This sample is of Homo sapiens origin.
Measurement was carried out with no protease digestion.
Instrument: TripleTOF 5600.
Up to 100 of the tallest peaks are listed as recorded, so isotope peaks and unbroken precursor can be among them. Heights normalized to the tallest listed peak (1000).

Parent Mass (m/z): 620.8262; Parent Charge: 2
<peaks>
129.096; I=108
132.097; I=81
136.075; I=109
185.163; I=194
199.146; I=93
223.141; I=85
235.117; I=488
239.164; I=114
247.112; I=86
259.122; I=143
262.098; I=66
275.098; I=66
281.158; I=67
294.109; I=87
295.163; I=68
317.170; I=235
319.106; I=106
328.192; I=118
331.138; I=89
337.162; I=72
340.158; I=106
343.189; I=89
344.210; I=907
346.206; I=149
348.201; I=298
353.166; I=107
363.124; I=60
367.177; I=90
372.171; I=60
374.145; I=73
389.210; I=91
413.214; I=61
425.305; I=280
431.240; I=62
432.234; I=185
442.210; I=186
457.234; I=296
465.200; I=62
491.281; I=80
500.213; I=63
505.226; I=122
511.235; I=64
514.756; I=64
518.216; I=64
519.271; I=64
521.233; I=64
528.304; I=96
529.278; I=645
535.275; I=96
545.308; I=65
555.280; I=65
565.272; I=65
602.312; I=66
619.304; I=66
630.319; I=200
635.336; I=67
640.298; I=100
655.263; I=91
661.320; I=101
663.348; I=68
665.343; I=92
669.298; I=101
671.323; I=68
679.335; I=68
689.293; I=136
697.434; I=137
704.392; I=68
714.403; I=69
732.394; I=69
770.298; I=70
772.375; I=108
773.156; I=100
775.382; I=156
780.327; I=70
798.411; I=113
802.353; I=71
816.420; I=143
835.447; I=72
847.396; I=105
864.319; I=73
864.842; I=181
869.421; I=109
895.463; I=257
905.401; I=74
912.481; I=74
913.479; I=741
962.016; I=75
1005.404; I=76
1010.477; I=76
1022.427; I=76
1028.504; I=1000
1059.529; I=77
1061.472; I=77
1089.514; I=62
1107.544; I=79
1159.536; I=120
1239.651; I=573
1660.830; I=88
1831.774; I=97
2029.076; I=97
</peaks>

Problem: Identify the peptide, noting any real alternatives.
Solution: LVDPWTPHLY
Match confidence: confident
Competing matches: none found

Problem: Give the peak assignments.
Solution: 1028.504 -> y8, 913.479 -> y7, 529.278 -> y4, 457.234 -> y7(2+), 895.463 -> y7-H2O, 630.319 -> y5, 185.163 -> a2, 432.234 -> y3, 816.420 -> y6, 328.192 -> b3, 798.411 -> y6-H2O, 136.075 -> imm. Y, 1059.529 -> b9, 1010.477 -> y8-H2O, 732.394 -> PWTPHL internal, 295.163 -> y2, 619.304 -> PWTPH internal, 555.280 -> y9-H2O(2+), 514.756 -> y8(2+)

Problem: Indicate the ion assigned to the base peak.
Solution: m/z: 1028.504 | Ion: y8 | Description: the last 8 residues (DPWTPHLY), charge 1+

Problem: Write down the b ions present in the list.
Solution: b3 and b9.